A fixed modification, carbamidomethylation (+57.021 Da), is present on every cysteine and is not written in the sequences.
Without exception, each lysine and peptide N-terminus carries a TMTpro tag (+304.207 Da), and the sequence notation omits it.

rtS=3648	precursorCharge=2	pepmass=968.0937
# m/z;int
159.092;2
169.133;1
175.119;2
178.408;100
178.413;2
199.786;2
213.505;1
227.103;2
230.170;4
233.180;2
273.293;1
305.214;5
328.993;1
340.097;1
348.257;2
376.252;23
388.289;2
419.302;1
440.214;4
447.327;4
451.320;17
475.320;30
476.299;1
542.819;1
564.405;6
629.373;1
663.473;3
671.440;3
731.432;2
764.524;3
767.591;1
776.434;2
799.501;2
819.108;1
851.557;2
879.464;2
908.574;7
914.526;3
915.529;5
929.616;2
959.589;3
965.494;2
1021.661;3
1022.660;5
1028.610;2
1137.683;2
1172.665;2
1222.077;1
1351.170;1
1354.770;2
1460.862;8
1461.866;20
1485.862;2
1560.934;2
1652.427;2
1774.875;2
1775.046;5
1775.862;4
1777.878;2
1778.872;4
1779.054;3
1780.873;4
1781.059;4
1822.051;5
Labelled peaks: 451.320 is y1 +K, 564.405 is y2 +I, 663.473 is y3 +V, 764.524 is y4 +T, 851.557 is y5 +S, 908.574 is y6 +G, 1021.661 is y7 +L, 1460.862 is y11, 376.252 is b1 +A, 475.320 is b2 +V, 671.440 is b4 +PV, 799.501 is b5 +Q, 914.526 is b6 +D, 348.257 is a1, 447.327 is a2, 440.214 is int PVQD, 305.214 is cleaved tag
Leading candidate: AVPVQDLGSTVIK, 0.99
Modifications: only the fixed ones
Elemental formula: C75[13C]14H153N17[15N]4O25
Explained intensity: 36%
Backbone bonds with an ion: 11 of 12
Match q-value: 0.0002
Protein match: Acetyl-CoA acetyltransferase, cytosolic (ACAT2, Q9BWD1)
Organism: Homo sapiens
Measured neutral mass: 1934.173 Da
Cleavage: one end was not made by the enzyme
Residues whose order the peaks leave open: P3-V4

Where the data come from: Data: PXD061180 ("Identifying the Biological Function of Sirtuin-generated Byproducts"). Biological source: Homo sapiens. The sample: strain: HCT116; material: cell lysate; extract: soluble fraction after 48-58 °C heat gradient; multiplexed treatments: water control, O-acetyl-ADP-ribose, ADP-ribose, nicotinamide, NAD, AMP (1 mM each). Cleavage enzyme: trypsin. Peptides were fragmented with HCD and the spectra were recorded on Orbitrap Fusion Lumos.